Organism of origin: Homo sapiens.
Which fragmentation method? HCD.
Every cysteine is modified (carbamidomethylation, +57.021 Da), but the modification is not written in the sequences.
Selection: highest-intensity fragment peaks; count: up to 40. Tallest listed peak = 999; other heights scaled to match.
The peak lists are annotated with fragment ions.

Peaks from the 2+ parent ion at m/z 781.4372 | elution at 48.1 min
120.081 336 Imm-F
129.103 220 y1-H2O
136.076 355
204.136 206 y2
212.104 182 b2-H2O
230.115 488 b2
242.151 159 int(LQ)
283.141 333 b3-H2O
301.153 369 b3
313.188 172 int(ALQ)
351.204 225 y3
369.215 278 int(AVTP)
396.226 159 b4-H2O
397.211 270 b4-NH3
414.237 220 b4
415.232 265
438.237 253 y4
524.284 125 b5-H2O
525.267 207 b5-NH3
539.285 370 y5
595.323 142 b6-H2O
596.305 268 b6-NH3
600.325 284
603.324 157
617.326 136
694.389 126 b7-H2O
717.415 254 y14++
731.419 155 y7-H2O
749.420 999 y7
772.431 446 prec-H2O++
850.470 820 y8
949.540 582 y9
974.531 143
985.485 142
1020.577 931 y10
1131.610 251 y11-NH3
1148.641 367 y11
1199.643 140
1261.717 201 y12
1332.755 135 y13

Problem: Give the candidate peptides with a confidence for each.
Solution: QTALQAVTPITSFGK 99%

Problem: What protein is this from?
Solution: DCC-interacting protein 13-beta (APPL2, Q8NEU8), residues 392 to 406.

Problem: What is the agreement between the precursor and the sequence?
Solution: Error +5.6 ppm vs. calculated m/z 781.4329.

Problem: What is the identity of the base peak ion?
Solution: The signal at m/z 749.420 is annotated y7: the last 7 residues (PITSFGK), charge 1+.

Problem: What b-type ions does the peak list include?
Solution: b2, b3 and b4.